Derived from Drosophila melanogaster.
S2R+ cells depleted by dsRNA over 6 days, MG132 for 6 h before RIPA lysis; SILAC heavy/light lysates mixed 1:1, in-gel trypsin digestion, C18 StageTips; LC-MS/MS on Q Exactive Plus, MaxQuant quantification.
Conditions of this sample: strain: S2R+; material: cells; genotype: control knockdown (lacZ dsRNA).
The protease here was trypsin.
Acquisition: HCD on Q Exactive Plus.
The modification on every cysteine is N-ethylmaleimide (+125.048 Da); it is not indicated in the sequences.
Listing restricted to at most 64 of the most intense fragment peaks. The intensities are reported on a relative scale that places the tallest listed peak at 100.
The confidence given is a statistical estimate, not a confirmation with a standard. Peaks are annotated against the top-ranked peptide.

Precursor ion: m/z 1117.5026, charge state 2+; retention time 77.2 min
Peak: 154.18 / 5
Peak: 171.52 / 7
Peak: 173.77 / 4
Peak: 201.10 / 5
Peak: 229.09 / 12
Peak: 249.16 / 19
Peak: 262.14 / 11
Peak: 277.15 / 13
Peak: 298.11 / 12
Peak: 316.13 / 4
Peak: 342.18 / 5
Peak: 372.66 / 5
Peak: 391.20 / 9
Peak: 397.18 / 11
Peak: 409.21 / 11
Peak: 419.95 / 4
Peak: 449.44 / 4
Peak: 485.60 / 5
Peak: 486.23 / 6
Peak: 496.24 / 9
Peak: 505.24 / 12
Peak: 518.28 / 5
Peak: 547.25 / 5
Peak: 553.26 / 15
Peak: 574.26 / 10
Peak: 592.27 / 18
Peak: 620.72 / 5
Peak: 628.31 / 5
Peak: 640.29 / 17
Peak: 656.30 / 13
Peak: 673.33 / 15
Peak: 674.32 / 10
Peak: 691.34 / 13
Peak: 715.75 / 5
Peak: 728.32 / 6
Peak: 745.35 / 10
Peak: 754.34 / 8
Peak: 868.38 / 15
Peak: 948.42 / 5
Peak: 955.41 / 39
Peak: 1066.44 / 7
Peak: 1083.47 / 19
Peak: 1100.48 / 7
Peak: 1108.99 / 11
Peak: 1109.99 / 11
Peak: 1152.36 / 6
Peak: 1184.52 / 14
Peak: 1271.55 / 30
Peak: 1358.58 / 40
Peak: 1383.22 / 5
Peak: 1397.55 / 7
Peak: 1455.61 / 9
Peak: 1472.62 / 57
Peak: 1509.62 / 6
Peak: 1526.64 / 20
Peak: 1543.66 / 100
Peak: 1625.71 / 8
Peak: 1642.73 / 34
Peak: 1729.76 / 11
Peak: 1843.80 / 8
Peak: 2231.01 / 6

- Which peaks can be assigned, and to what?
  - 201.10: int(NN-CO)
- 229.09: int(NN)
- 249.16: a2
- 262.14: y2
- 277.15: b2
- 298.11: int(NNS-H2O)
- 316.13: int(NNS)
- 342.18: int(LNN)
- 391.20: b3
- 409.21: y3
- 496.24: y4
- 505.24: b4
- 553.26: y5
- 574.26: b5-H2O
- 592.27: b5
- 640.29: y6
- 673.33: b6-H2O
- 674.32: b6-NH3
- 691.34: b6
- 745.35: b7-NH3
- 754.34: y7
- 868.38: y8
- 955.41: y9
- 1066.44: y10-NH3
- 1083.47: y10
- 1108.99: parent-NH3++
- 1184.52: y11
- 1271.55: y12
- 1358.58: y13
- 1455.61: y14-NH3
- 1472.62: y14
- 1526.64: y15-NH3
- 1543.66: y15
- 1625.71: y16-NH3
- 1642.73: y16
- 1729.76: y17
- 1843.80: y18

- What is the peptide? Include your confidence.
  YLNNSVANSSTQSNNSGSFDK (secure, 99%)